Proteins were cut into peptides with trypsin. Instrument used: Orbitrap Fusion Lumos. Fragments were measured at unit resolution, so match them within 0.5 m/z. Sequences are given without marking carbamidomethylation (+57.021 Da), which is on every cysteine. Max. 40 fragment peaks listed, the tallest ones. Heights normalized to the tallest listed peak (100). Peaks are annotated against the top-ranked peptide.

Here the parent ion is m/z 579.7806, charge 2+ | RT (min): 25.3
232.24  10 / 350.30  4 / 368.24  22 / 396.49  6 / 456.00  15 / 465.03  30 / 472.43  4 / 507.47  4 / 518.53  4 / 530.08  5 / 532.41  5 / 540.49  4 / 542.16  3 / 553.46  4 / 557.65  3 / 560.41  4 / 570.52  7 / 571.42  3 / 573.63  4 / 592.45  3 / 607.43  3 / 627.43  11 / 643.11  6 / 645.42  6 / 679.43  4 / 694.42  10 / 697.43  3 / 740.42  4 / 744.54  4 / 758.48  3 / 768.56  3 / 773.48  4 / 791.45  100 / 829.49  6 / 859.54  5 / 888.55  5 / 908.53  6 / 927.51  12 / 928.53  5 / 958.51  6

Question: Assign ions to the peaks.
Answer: {"y2": 232.24, "y5": 607.43, "y6": 694.42, "y7": 791.45, "y8^2": 465.03, "b3": 368.24, "b8": 927.51, "y7-H2O": 773.48, "y8-H2O^2": 456.00}

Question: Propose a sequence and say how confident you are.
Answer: TEHPSFIDGR, probability 99%

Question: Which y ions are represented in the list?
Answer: y2, y5, y6, y7 and y8.